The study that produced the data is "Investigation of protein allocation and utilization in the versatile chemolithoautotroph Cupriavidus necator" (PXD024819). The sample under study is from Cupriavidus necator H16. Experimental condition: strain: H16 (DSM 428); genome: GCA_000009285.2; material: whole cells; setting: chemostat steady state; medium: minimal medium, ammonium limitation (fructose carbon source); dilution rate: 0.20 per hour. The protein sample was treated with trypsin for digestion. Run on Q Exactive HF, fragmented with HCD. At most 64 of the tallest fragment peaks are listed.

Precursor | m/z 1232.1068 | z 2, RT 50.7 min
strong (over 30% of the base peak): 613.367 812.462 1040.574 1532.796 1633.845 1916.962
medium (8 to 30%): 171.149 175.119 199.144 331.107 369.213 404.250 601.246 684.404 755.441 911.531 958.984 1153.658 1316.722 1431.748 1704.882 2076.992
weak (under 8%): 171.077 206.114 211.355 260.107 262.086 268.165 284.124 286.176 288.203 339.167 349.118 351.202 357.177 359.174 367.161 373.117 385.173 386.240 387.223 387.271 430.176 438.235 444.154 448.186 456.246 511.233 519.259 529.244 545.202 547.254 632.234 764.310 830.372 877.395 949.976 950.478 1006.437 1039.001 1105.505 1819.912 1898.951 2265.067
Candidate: VVSTC(cam)PDATTDYIEVGAAPEVLR (99%)
Calculated mass: 2462.1999 Da; Error: -0.3 ppm; Backbone bonds with an ion: 20 of 22; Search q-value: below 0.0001; Order taken from the database: P19-E20
Fragment assignments: 1916.962 is y18 | 812.462 is y8 | 613.367 is y5 | 1040.574 is y10 | 1532.796 is y14 | 1633.845 is y15 | 911.531 is y9 | 684.404 is y6 | 1153.658 is y11 | 1316.722 is y12 | 1431.748 is y13 | 1704.882 is y16 | 199.144 is b2 | 369.213 is b4-H2O | 958.984 is y18 2+ | 171.149 is a2 | 755.441 is y7 | 601.246 is internal PDATTD | 331.107 is internal STC(cam)-H2O | 2076.992 is y19 | 175.119 is y1 | 448.186 is internal VSTC(cam) | 1819.912 is y17 | 547.254 is b5 | 529.244 is b5-H2O | 286.176 is b3 | 387.271 is y3 | 349.118 is internal STC(cam) | 288.203 is y2 | 262.086 is internal TC(cam) | 268.165 is b3-H2O | 284.124 is internal PDA | 1039.001 is y19 2+ | 357.177 is internal EVGA | 373.117 is internal C(cam)PD | 1898.951 is y18-H2O | 519.259 is a5 | 444.154 is internal C(cam)PDA | 950.478 is y18-NH3 2+ | 830.372 is b8 | 387.223 is b4 | 385.173 is internal PDAT | 2265.067 is y21 | 949.976 is y18-H2O 2+